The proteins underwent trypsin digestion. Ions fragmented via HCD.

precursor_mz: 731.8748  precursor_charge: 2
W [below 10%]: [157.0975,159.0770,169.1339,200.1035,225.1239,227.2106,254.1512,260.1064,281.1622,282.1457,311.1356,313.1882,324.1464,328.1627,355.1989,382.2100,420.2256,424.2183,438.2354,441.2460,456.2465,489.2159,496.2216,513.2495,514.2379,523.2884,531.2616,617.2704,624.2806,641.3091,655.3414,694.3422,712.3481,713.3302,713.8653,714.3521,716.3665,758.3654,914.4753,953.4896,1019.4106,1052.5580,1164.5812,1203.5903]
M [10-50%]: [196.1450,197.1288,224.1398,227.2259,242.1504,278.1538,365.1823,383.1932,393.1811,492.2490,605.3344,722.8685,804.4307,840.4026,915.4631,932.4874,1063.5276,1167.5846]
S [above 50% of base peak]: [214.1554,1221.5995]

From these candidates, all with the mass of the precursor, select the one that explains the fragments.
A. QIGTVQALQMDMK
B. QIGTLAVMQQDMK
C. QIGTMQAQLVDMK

Option C, QIGTMQAQLVDMK.

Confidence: very high
Peak assignments:
159.0770 → int(GT)
200.1035 → int(QA)
214.1554 → a2
224.1398 → b2-H2O
225.1239 → b2-NH3
242.1504 → b2
260.1064 → int(MQ)
278.1538 → y2
281.1622 → b3-H2O
282.1457 → b3-NH3
313.1882 → int(AQL)
328.1627 → int(QAQ)
382.2100 → b4-H2O
383.1932 → b4-NH3
393.1811 → y3
441.2460 → int(QAQL)
456.2465 → int(QLVD)
492.2490 → y4
513.2495 → b5-H2O
514.2379 → b5-NH3
531.2616 → b5
605.3344 → y5
641.3091 → b6-H2O
712.3481 → b7-H2O
713.3302 → b7-NH3
716.3665 → y6-NH3
722.8685 → precursor-H2O²⁺
804.4307 → y7
840.4026 → b8-H2O
914.4753 → y8-H2O
915.4631 → y8-NH3
932.4874 → y8
953.4896 → b9-H2O
1052.5580 → b10-H2O
1063.5276 → y9
1164.5812 → y10
1167.5846 → b11-H2O
1203.5903 → y11-H2O
1221.5995 → y11